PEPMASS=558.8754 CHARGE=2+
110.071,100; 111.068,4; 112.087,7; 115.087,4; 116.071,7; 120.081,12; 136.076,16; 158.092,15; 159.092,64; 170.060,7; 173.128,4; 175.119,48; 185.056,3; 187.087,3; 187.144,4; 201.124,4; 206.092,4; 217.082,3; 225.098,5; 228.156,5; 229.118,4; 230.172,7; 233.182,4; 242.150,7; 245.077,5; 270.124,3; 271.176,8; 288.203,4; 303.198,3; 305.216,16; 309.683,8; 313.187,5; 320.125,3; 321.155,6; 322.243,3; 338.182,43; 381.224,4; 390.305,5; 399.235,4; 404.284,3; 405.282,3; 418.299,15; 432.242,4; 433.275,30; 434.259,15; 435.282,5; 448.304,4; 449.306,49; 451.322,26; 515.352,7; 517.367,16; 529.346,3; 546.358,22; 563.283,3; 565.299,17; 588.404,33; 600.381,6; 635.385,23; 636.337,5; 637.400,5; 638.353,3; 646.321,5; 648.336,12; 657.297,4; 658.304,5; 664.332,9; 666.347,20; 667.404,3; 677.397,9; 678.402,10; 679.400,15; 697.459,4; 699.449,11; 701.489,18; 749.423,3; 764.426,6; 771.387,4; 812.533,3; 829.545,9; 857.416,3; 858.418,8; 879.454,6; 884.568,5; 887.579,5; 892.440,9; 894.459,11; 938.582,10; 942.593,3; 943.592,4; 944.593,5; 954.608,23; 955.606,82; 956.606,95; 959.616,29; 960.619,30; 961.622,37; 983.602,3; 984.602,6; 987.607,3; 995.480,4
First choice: [TMTpro]-LVALQLR (0.99)
Modifications: a TMTpro tag on the N-terminus
Chemical formula: C45[13C]7H94N12[15N]2O12
Calculated mass: 1115.7351 Da
Explained intensity: 17%
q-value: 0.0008
Taxon: Homo sapiens
Observed mass: 1115.736 Da
Residues the ladder does not order: none
Labelled peaks: immonium R-NH3 = 112.087, y1-NH3+ = 158.092, y1+ = 175.119, y2-NH3+ = 271.176, y2+ = 288.203, whole tag = 305.216, a1+ = 390.305, y3-NH3+ = 399.235, b1+ = 418.299, b2+ = 517.367, y4+ = 529.346, b3+ = 588.404, y5+ = 600.381, y6+ = 699.449, b4+ = 701.489, b5+ = 829.545

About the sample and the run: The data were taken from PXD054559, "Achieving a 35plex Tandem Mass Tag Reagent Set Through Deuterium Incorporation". Organism(s): Homo sapiens. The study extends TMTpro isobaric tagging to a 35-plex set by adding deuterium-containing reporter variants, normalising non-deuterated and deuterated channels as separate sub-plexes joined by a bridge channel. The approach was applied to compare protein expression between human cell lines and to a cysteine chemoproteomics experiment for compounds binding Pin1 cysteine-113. The digesting enzyme was trypsin. The fragmentation method was HCD.